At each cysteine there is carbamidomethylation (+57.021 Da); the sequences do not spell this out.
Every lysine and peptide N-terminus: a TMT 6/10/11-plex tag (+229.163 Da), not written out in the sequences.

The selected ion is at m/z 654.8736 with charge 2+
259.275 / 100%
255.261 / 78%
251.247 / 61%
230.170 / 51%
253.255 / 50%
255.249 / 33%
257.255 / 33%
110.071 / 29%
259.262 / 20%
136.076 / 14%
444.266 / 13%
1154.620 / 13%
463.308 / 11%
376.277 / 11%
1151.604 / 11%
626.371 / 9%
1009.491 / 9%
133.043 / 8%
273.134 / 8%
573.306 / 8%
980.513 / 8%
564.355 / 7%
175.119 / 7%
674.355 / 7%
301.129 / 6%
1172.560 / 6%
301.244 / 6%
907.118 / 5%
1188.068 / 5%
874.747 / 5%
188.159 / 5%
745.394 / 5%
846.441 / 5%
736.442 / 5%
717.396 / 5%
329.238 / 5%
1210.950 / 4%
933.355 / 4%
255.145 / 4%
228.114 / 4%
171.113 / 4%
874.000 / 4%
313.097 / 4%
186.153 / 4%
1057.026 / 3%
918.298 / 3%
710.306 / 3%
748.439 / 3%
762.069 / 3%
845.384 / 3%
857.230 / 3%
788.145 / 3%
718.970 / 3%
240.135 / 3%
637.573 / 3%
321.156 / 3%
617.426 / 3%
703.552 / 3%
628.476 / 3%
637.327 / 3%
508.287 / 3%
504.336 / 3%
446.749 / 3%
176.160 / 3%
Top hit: VDETATSK (high)
Formula: C50[13C]8H99N11[15N]2O20 | Calculated monoisotopic mass: 1307.7338 Da | Share of listed intensity explained: 19% | Taxon: Mytilus galloprovincialis
Ion assignments:
  230.170 whole tag
  301.244 a1
  329.238 b1
  376.277 y1
  444.266 b2
  463.308 y2
  564.355 y3
  573.306 b3
  674.355 b4
  717.396 a5
  736.442 y5
  745.394 b5
  846.441 b6
  980.513 y7

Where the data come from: Biological source: Mytilus galloprovincialis. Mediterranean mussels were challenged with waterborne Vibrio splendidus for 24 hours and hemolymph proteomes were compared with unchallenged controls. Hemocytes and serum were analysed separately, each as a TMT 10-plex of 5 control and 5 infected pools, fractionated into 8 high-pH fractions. Recorded for this sample: run type: fraction series; material: hemocytes; tmt mix: 5 control and 5 Vibrio splendidus infected pools; fraction: high pH fraction 3. The digestion used trypsin. Acquisition instrument: LTQ Orbitrap Elite.